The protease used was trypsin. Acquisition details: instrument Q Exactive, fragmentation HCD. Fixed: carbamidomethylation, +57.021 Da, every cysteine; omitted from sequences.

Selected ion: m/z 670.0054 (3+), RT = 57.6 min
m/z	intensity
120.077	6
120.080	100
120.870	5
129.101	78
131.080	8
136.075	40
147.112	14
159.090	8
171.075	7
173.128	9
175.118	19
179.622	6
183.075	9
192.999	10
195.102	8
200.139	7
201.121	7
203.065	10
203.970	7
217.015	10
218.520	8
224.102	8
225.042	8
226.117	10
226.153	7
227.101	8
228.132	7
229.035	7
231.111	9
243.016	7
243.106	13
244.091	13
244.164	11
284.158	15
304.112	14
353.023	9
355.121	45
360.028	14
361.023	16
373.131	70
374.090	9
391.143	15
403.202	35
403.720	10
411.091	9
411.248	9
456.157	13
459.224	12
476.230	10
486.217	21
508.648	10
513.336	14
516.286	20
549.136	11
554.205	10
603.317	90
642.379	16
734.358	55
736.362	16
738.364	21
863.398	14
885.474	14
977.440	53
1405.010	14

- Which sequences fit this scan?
  1) KISALENQFNEMSLNNR - secure

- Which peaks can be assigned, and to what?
    120.08 imm. F
  175.12 y1
  403.20 y3
  513.34 b5
  516.29 y4
  603.32 y5
  642.38 b6
  734.36 y6
  863.40 y7
  977.44 y8

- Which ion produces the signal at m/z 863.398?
  That's y7 at m/z 863.398, in other words the last 7 residues (EMSLNNR), charge 1+.

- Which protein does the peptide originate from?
  Uncharacterized protein YEL043W (YEL043W, P32618), residues 459 to 475.

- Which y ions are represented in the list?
  y1, y3, y4, y5, y6, y7 and y8.

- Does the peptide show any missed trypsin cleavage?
  Missed after K1; count 1.